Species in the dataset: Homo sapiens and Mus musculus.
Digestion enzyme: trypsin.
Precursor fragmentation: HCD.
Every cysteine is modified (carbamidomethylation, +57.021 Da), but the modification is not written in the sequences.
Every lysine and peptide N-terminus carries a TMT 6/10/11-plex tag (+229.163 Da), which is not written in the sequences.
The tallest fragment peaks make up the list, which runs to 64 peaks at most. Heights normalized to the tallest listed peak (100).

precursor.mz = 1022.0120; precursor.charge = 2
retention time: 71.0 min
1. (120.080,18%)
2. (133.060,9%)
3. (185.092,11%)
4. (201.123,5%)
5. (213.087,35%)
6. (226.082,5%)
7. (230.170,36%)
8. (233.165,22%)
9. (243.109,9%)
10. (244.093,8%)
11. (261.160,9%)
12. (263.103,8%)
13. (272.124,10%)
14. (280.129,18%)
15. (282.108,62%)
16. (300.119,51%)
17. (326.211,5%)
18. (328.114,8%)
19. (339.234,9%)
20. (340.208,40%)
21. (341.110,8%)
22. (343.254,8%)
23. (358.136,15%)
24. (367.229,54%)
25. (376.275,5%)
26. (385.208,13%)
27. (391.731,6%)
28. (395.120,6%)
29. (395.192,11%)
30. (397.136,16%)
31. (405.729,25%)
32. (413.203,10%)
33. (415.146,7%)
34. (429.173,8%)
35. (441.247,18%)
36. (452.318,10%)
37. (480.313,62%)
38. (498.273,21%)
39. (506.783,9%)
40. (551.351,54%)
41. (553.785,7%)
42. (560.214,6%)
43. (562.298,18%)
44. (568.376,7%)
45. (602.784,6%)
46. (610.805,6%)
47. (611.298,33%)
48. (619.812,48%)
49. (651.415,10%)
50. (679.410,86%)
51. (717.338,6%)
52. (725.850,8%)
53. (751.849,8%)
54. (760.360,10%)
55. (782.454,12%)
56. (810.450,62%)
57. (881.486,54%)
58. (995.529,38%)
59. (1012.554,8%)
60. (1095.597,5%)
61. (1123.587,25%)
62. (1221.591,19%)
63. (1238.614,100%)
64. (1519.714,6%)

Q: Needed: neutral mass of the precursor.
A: 2042.009 Da. Working: subtract the proton mass 1.00728 from the m/z, then multiply by 2.

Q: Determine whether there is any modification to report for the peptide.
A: No modification to report.

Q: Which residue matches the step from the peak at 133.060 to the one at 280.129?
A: Here the gap is 147.069, a match for phenylalanine (F) with its residue mass of 147.068.

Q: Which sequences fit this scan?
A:
- HIAQMANQDPDSILFN | 99%

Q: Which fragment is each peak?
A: b9+ = 1238.614, b4+ = 679.410, int PDS-H2O = 282.108, b2+ = 480.313, b5+ = 810.450, b1+ = 367.229, b6+ = 881.486, b3+ = 551.351, int PDS = 300.119, b9++ = 619.812, b7+ = 995.529, whole tag = 230.170, int DP = 213.087, b9-NH3++ = 611.298, b8+ = 1123.587, int LF-CO = 233.165, b9-NH3+ = 1221.591, b8++ = 562.298, F immonium = 120.080, y2+ = 280.129, int NQD = 358.136, a5+ = 782.454, int DP-CO = 185.092, b12-H2O++ = 760.360, a2+ = 452.318, a4+ = 651.415, int PDSI = 413.203, int NQ = 243.109, y1+ = 133.060, a1+ = 339.234, int LF = 261.160, int QD = 244.093, int ANQD = 429.173, b11++ = 725.850, y2-NH3+ = 263.103, int DPD = 328.114, b8-NH3++ = 553.785, int DPDS = 415.146, b9-H2O++ = 610.805, b12-H2O+ = 1519.714, b11-NH3++ = 717.338, a8+ = 1095.597, int SI = 201.123

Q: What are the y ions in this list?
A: y1 and y2.